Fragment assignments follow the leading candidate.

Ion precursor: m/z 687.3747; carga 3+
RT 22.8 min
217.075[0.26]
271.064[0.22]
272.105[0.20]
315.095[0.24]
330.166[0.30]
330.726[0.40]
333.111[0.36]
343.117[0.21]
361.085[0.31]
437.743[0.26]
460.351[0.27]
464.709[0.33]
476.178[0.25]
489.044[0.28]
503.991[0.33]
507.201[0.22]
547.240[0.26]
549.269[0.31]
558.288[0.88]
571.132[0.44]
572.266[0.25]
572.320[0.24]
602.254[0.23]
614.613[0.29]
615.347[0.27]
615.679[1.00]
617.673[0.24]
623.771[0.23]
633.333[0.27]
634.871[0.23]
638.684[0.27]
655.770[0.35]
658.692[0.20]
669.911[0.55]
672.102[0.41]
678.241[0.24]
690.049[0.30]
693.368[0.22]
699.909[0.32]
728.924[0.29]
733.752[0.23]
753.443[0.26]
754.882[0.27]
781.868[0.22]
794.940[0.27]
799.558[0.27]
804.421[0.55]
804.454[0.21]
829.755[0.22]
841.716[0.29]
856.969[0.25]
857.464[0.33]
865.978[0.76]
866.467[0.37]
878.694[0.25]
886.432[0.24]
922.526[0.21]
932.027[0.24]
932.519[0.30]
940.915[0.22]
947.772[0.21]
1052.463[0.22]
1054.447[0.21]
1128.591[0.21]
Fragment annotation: 558.29 [y5+], 804.42 [y7+ +FV], 932.52 [y8+ +K], 865.98 [y15++], 922.53 [y16++ +I], 615.35 [y16+++], 330.17 [b3+ +SEI], 572.27 [b5+ +QN], 1128.59 [b10+], 856.97 [y15-H2O++], 857.46 [y15-NH3++], 693.37 [b12-H2O++]
Candidates, best first:
#1 SEIQNVKSELKFVPKGEQ [probable]
PTMs: none
Calculated mass: 2059.0950 Da
Precursor error: +3.5 ppm
Residues whose order the peaks leave open: S1-E2, Q4-N5, V6-L10, F12-V13, P14-Q18

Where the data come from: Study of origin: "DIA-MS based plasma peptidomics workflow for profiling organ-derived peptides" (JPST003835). Organism: Mus musculus. A protease was not used on the sample before the peptides were measured. The peptides were measured on timsTOF HT.